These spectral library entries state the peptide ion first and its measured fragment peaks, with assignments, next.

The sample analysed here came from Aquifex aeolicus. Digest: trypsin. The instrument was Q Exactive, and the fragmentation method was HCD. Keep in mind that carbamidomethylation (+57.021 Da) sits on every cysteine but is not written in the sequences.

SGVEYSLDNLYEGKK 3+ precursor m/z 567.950
157.098 17 internal GV
173.129 38 internal SL-CO
175.119 12
186.124 35 internal GK
199.108 28
201.124 44 internal SL
214.117 14
223.108 12 internal YS-CO
229.118 45 internal VE
244.129 49 b3
247.108 21
251.103 25 internal YS
265.118 61 internal EY-CO
275.102 14 internal EY-H2O
293.113 17 internal EY
332.229 47 y3
346.176 13
362.134 21
461.270 38 y4
475.223 14
483.749 12 y8++
540.292 19 y9++
583.807 48 y10++
624.336 100 y5
665.337 61 y11++
712.349 13
720.855 46 y12-H2O++
721.360 48 y12-H2O++ isotope
729.858 36 y12++
737.422 28 y6
738.414 12
779.401 18 y13++
817.363 13
851.457 56 y7
922.465 22
949.459 26 y8-NH3
966.490 91 y8
1079.579 38 y9
1166.600 65 y10
1329.670 18 y11
ID confidence: 0.99

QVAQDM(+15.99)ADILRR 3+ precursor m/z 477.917
175.119 28 y1
182.129 39
183.113 77
185.165 15
197.128 15
200.139 37 a2
210.124 16 b2-H2O
215.139 31
235.144 46
244.129 14
263.139 39
279.197 28 y4++
283.150 19
357.212 18
390.529 16
390.863 18
413.220 18
413.748 30 y7-CH4SO++
445.745 28 y7++
448.746 21
450.580 77
462.244 15
471.265 30
471.913 59 precursor-H2O+++
492.259 20
503.261 48 y8++
526.770 56
535.290 22 y9-CH4SO++
540.764 31
558.777 21 y9-NH3++
567.289 18 y9++
570.809 100 y10-CH4SO++
583.309 35
597.306 27
602.808 71 y10++
663.825 14
869.390 22
970.431 15 b9-H2O
1083.523 18
1198.550 22
ID confidence: 0.99

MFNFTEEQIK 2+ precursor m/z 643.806
155.081 12
169.134 13
185.165 21
197.129 12
199.181 26
200.102 18
206.100 25
213.160 23
251.121 100 a2
262.119 15
279.116 23 b2
285.157 12
285.193 14
370.247 19 y3-H2O
384.223 11
393.159 16 b3
398.239 12
441.274 9
517.296 13 y4
580.280 11
601.291 13
617.323 10
646.340 17 y5
716.385 10
747.391 46 y6
776.402 53
791.415 22
817.431 11
888.505 17
894.455 28 y7
904.502 27
975.532 24
977.473 29
1003.537 10
1008.497 50 y8
1016.603 11
1060.563 39
1061.547 24
1076.538 18
1155.573 11 y9
ID confidence: 0.99